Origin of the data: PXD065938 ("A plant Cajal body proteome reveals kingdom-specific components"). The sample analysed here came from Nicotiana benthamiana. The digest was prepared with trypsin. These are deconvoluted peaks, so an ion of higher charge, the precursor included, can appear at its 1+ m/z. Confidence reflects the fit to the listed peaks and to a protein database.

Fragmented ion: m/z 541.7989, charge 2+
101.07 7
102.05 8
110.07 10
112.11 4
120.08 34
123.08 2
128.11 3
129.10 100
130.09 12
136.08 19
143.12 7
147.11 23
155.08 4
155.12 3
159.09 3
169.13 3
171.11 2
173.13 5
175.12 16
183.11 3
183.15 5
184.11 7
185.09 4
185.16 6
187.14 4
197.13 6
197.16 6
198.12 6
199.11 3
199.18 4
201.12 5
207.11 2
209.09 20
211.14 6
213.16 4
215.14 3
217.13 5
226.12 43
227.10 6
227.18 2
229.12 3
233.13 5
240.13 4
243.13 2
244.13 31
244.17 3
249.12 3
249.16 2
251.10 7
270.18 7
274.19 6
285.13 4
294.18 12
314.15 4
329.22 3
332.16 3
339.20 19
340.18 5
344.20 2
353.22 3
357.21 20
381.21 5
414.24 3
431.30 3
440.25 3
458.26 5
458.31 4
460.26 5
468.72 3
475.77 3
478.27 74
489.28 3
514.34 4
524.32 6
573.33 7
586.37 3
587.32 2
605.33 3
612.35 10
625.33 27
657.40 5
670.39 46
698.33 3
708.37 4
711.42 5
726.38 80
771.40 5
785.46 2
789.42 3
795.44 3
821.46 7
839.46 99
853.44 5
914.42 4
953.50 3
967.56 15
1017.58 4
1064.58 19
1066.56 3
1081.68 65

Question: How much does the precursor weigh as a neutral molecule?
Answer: 1081.583 Da. Working: subtract the proton mass 1.00728 from the m/z, then multiply by 2.

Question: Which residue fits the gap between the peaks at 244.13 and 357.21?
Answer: Taking the difference yields 113.08, in agreement with leucine or isoleucine (L/I), residue mass 113.08.

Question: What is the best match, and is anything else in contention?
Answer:
- DKLTFPSFK, 99%

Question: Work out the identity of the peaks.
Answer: {"120.08": "imm. F", "129.10": "y1-H2O", "130.09": "y1-NH3", "147.11": "y1", "185.09": "int(PS)", "187.14": "int(LT-CO)", "197.13": "int(LT-H2O)", "215.14": "int(LT)", "226.12": "b2-H2O", "227.10": "b2-NH3", "244.13": "b2", "249.12": "int(TF)", "294.18": "y2", "314.15": "int(FPS-H2O)", "329.22": "a3", "332.16": "int(FPS)", "339.20": "b3-H2O", "340.18": "b3-NH3", "357.21": "b3", "381.21": "y3", "440.25": "b4-H2O", "458.26": "b4", "460.26": "y4-H2O", "475.77": "y8-NH3(2+)", "478.27": "y4", "587.32": "b5-H2O", "605.33": "b5", "625.33": "y5", "708.37": "y6-H2O", "726.38": "y6", "771.40": "b7-H2O", "789.42": "b7", "821.46": "y7-H2O", "839.46": "y7", "967.56": "y8"}

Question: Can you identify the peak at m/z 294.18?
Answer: m/z: 294.18 | Ion: y2 | Description: the last 2 residues (FK), charge 1+

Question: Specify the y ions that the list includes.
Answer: y1, y2, y3, y4, y5, y6, y7 and y8.

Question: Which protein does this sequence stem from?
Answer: Topless-related protein 1-like isoform X1 (LOC104247201, A0A1U7YEA7, Nicotiana sylvestris), residues 159 to 167 (shared; other genes: 2).